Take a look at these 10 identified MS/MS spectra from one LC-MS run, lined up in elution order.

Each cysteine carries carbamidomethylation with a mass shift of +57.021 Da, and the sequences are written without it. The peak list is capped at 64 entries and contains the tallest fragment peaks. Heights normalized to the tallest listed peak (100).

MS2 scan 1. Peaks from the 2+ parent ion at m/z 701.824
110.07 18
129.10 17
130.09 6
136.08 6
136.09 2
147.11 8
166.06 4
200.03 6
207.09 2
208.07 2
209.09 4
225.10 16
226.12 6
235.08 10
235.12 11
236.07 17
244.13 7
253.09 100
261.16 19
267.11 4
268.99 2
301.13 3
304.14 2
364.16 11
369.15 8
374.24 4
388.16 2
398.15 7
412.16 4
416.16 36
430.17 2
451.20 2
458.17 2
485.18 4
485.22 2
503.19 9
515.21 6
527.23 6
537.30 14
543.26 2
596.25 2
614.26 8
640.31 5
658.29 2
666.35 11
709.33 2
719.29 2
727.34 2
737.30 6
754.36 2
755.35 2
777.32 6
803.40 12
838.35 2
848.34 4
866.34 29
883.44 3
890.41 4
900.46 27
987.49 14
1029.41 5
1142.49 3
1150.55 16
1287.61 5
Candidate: N(+0.98)HYSPHEYLNK
Chance of being right: 0.99
Lower-ranked matches: none
Explained peaks: 110.07 imm(H), 129.10 y1-H2O, 130.09 y1-NH3, 136.08 imm(Y), 147.11 y1, 225.10 a2, 235.08 b2-H2O, 235.12 internal PH, 236.07 b2-NH3, 244.13 y2-NH3, 253.09 b2, 261.16 y2, 267.11 internal HE, 301.13 internal HY, 364.16 internal PHE, 369.15 b6 2+, 374.24 y3, 388.16 a3, 398.15 b3-H2O, 412.16 internal HEY-H2O, 416.16 b3, 430.17 internal HEY, 451.20 internal SPHE, 485.18 b4-H2O, 485.22 internal HYSP, 503.19 b4, 515.21 b8 2+, 527.23 internal PHEY, 537.30 y4, 543.26 internal HEYL, 640.31 internal PHEYL, 666.35 y5, 719.29 b6-H2O, 737.30 b6, 754.36 internal PHEYLN, 803.40 y6, 838.35 a7, 848.34 b7-H2O, 866.34 b7, 883.44 y7-NH3, 900.46 y7, 987.49 y8, 1029.41 b8, 1142.49 b9, 1150.55 y9, 1287.61 y10

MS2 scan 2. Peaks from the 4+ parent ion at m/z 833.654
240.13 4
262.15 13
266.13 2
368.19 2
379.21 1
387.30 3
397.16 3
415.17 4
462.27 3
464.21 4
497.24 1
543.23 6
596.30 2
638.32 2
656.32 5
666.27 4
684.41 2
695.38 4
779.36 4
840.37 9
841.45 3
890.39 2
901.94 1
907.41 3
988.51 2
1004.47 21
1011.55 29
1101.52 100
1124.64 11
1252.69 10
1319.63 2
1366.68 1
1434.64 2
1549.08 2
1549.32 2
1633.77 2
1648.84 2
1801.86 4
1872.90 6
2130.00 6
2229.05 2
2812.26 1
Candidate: ATEKPNSLFSDEDKAPAAQEVPPQLSDSDSR via the M+2 peak
Chance of being right: 0.99
Lower-ranked matches: none
Explained peaks: 240.13 internal APA, 262.15 y2, 368.19 internal PAAQ, 464.21 y4, 497.24 internal PAAQE, 596.30 internal PAAQEV, 638.32 internal PPQLSD, 656.32 y12-H2O 2+, 666.27 y6, 779.36 y7, 841.45 b8, 890.39 y8-NH3, 907.41 y8, 988.51 b9, 1004.47 y9, 1101.52 y10, 1319.63 b12, 1434.64 b13, 1633.77 b15, 1801.86 b17, 1872.90 b18, 2130.00 b20, 2229.05 b21

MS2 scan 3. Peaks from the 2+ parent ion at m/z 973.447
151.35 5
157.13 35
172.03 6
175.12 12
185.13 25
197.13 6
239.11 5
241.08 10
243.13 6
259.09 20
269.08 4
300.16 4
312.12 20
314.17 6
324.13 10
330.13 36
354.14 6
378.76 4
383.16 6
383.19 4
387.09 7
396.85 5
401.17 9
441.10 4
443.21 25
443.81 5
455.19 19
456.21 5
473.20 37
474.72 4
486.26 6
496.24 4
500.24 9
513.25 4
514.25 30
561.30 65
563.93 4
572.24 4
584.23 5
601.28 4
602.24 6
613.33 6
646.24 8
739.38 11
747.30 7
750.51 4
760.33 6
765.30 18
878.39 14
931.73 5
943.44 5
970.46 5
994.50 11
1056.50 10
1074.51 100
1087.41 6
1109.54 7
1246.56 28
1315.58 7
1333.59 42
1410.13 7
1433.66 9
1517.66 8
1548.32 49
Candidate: AIEEAVSGDPVLYEHTDT
Chance of being right: 0.90
Lower-ranked matches: none
Explained peaks: 157.13 a2, 185.13 b2, 197.13 internal PV, 239.11 internal HT, 241.08 internal EE-H2O, 243.13 internal IE, 259.09 internal EE, 300.16 internal EAV, 312.12 internal EEA-H2O, 314.17 b3, 330.13 internal EEA, 354.14 internal HTD, 443.21 b4, 455.19 y4-H2O, 473.20 y4, 486.26 a5, 496.24 b5-H2O, 514.25 b5, 584.23 y5-H2O, 602.24 y5, 613.33 b6, 739.38 internal PVLYEH, 747.30 y6-H2O, 765.30 y6, 878.39 y7, 1056.50 y9-H2O, 1074.51 y9, 1246.56 y11, 1315.58 y12-H2O, 1333.59 y12

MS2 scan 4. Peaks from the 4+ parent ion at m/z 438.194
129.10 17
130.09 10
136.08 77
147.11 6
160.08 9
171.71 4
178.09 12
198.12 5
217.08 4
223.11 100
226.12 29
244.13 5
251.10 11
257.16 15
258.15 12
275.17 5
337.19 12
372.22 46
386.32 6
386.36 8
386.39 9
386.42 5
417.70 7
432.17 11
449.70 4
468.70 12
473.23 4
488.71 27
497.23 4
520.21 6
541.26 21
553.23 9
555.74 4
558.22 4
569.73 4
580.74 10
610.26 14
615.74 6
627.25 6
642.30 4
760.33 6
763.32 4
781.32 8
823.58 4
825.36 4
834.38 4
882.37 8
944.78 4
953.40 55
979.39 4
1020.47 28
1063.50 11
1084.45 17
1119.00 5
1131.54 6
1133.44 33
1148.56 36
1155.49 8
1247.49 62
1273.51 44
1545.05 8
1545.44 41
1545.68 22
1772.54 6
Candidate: SYTDAMAILENMPQK and a calcium ion in place of two protons (+37.947 Da), position not fixed by the fragments
Chance of being right: 0.90
Lower-ranked matches: none
Explained peaks: 129.10 y1-H2O, 130.09 y1-NH3, 136.08 imm(Y), 147.11 y1, 198.12 internal PQ-CO, 217.08 internal TD, 223.11 a2, 226.12 internal PQ, 251.10 b2, 257.16 y2-H2O, 258.15 y2-NH3, 275.17 y2, 372.22 y3, 497.23 y8-NH3 2+, 520.21 b5-H2O, 541.26 y9 2+, 642.30 y11 2+, 1063.50 y9-H2O, 1133.44 b10, 1247.49 b11

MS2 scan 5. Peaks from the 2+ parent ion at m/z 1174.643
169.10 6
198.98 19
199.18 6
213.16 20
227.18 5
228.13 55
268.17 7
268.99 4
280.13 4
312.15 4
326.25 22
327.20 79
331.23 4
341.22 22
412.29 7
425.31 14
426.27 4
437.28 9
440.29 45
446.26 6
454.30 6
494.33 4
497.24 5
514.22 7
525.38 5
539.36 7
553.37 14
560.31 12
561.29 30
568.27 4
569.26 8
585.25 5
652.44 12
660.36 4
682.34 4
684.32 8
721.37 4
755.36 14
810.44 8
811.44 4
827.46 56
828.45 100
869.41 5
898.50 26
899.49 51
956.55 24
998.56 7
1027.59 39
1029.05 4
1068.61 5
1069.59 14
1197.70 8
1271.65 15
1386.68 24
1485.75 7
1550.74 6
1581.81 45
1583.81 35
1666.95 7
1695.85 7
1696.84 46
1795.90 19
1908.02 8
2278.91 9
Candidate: VQVLIVNPVDSDAVAPAVN(+0.98)DAIK
Chance of being right: 0.95
Lower-ranked matches: none
Explained peaks: 169.10 internal AP, 199.18 internal LI-CO, 213.16 internal VL, 227.18 internal LI, 228.13 b2, 268.17 internal VAP, 312.15 internal PVD, 326.25 internal VLI, 327.20 b3, 331.23 y3, 341.22 internal QVL, 412.29 a4, 425.31 internal VLIV, 440.29 b4, 446.26 y4, 454.30 internal QVLI, 514.22 internal PVDSD, 525.38 a5, 553.37 b5, 561.29 y5, 569.26 internal PAVN(+0.98)DA, 585.25 internal PVDSDA, 652.44 b6, 660.36 y6, 810.44 y8-H2O, 828.45 y8, 899.49 y9, 998.56 y10, 1069.59 y11, 1271.65 y13, 1386.68 y14, 1485.75 y15, 1696.84 y17, 1795.90 y18

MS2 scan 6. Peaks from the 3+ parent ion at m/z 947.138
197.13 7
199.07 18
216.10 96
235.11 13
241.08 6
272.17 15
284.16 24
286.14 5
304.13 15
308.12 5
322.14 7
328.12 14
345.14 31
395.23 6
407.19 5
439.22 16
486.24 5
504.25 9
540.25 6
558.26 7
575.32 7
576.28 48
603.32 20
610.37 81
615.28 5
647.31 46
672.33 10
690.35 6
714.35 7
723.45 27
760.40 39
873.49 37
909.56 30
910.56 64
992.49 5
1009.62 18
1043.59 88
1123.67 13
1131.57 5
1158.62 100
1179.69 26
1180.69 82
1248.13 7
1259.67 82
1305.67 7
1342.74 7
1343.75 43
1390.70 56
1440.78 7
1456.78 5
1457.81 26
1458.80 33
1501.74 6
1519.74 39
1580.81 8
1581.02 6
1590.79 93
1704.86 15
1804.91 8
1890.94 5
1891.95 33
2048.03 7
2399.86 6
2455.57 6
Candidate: SQEPVSYGVSTIAEMTN(+0.98)GIILAHYEK via the M+1 peak
Chance of being right: 0.90
Lower-ranked matches: none
Explained peaks: 197.13 internal PV, 199.07 b2-NH3, 216.10 b2, 284.16 internal PVS, 286.14 internal N(+0.98)GI, 308.12 internal SYG, 328.12 b3-NH3, 345.14 b3, 407.19 internal VSYG, 439.22 y3, 504.25 internal PVSYG, 576.28 y4, 603.32 internal PVSYGV, 647.31 y5, 760.40 y6, 873.49 y7, 1043.59 y9, 1158.62 y10, 1259.67 y11, 1390.70 y12, 1501.74 y13-H2O, 1519.74 y13, 1590.79 y14, 1804.91 y16, 1891.95 y17, 2048.03 y19

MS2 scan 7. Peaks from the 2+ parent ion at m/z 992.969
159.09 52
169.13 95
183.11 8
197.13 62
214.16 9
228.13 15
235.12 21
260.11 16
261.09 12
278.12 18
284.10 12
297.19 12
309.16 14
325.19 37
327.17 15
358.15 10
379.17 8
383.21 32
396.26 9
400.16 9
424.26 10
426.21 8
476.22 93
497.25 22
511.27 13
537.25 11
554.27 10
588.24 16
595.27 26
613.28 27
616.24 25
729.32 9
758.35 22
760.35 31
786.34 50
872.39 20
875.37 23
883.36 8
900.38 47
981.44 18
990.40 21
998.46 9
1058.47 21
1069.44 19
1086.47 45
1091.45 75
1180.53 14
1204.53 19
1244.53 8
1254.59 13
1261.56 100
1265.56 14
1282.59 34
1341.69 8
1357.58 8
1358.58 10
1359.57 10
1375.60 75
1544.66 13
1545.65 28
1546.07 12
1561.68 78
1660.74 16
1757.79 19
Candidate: AGVPVWNGLTDDFHPTQM
Chance of being right: 0.99
Lower-ranked matches: none
Explained peaks: 159.09 imm(W), 169.13 internal VP-CO, 197.13 internal VP, 228.13 b3, 235.12 internal HP, 260.11 y2-H2O, 261.09 y2-NH3, 278.12 y2, 297.19 a4, 309.16 internal PTQ-H2O, 325.19 b4, 327.17 internal PTQ, 358.15 internal WNG, 379.17 y3, 383.21 internal PVW, 396.26 a5, 400.16 internal DFH, 424.26 b5, 476.22 y4, 497.25 internal PVWN, 554.27 internal PVWNG, 595.27 y5-H2O, 613.28 y5, 760.35 y6, 875.37 y7, 990.40 y8, 1091.45 y9, 1204.53 y10, 1244.53 y11-NH3, 1261.56 y11, 1357.58 y12-H2O, 1358.58 y12-H2O M+1, 1375.60 y12, 1544.66 y13-NH3, 1561.68 y13, 1660.74 y14, 1757.79 y15

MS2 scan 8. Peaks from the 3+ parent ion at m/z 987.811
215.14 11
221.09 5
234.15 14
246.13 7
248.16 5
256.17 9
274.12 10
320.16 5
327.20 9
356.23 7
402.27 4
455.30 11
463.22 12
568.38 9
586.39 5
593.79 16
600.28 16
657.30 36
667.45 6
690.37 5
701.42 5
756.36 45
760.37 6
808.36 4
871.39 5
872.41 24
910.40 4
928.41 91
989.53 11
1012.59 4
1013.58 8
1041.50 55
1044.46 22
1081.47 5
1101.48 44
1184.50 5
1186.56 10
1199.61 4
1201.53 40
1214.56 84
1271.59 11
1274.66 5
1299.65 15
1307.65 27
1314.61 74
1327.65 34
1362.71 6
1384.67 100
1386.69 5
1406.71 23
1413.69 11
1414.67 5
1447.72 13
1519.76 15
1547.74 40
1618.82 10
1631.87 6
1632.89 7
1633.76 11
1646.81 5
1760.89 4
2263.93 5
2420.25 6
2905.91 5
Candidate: ADVSLDRN(+0.98)GDGIIGYVLCIGDVGHNDSK via the M+1 peak
Chance of being right: 0.90
Lower-ranked matches: none
Explained peaks: 221.09 internal GY, 234.15 y2, 246.13 internal LC-CO, 274.12 internal LC, 320.16 internal GYV, 463.22 y4, 600.28 y5, 657.30 y6, 756.36 y7, 871.39 y8, 872.41 b8, 910.40 y9-H2O, 928.41 y9, 1041.50 y10, 1044.46 b10, 1101.48 b11, 1184.50 y11-NH3, 1201.53 y11, 1214.56 b12, 1299.65 a13, 1314.61 y12, 1327.65 b13, 1384.67 b14, 1413.69 y13, 1547.74 b15, 1633.76 y15, 1646.81 b16

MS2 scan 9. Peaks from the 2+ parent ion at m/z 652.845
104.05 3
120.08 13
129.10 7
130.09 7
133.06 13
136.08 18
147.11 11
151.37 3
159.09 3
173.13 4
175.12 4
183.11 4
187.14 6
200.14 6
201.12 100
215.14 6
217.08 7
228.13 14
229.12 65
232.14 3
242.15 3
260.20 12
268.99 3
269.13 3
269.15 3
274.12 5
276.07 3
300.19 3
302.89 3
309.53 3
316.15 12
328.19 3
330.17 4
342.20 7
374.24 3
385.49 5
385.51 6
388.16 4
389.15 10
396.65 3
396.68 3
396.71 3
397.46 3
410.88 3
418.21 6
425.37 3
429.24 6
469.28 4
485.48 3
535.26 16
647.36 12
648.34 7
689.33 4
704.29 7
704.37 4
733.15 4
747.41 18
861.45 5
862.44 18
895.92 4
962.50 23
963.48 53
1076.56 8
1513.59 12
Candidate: DLITDVLCN(+0.98)IK
Chance of being right: 0.98
Lower-ranked matches: none
Explained peaks: 129.10 y1-H2O, 130.09 y1-NH3, 147.11 y1, 187.14 internal IT-CO, 201.12 a2, 215.14 internal IT, 217.08 internal TD, 229.12 b2, 260.20 y2, 274.12 internal LC, 276.07 internal CN(+0.98), 316.15 internal TDV, 328.19 internal DVL, 330.17 internal ITD, 342.20 b3, 389.15 internal LCN(+0.98), 429.24 internal ITDV, 535.26 y4, 648.34 y5, 747.41 y6, 862.44 y7, 963.48 y8, 1076.56 y9

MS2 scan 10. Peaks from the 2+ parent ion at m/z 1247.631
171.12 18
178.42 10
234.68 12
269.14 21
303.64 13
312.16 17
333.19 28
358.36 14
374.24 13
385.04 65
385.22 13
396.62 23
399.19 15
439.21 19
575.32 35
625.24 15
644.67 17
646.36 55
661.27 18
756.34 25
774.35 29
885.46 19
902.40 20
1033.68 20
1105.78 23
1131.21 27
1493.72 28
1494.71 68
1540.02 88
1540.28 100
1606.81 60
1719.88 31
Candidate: EDIDTSLILGNAFSEELAEIWK via the M+1 peak
Chance of being right: 0.90
Lower-ranked matches: none
Explained peaks: 333.19 y2, 575.32 y4, 646.36 y5, 661.27 b6, 756.34 b7-H2O, 774.35 b7, 1493.72 y13, 1606.81 y14, 1719.88 y15

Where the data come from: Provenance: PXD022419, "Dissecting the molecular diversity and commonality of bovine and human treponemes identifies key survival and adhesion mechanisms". For digestion, trypsin was used. Instrument: Q Exactive.